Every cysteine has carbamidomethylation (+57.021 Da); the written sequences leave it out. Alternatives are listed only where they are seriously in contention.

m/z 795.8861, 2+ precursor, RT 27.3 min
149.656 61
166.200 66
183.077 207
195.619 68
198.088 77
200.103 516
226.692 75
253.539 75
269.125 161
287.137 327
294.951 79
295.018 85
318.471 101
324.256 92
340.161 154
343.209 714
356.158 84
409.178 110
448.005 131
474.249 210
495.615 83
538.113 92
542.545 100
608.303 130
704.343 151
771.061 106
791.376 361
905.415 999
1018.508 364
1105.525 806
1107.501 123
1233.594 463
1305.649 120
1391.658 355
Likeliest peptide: AQSAQSINSTEMPAR
ID confidence: 0.99
Next best: none in contention
Molecular formula: C63H107N21O25S
Theoretical neutral mass: 1589.7468 Da
Cleavages seen: 10 of 14
Neutral mass: 1589.758 Da
Order not fixed by the main ion series: A1-Q2, T10-E11, P13-R15
Peaks accounted for: 905.415 y8 | 1105.525 y10 | 343.209 y3 | 200.103 b2 | 1233.594 y11 | 1018.508 y9 | 791.376 y7 | 1391.658 y13 | 287.137 b3 | 474.249 y4 | 183.077 b2-NH3 | 269.125 b3-H2O | 340.161 b4-H2O | 704.343 y6

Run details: The sample was sourced from Homo sapiens. The sample was digested using trypsin. The fragmentation method was HCD.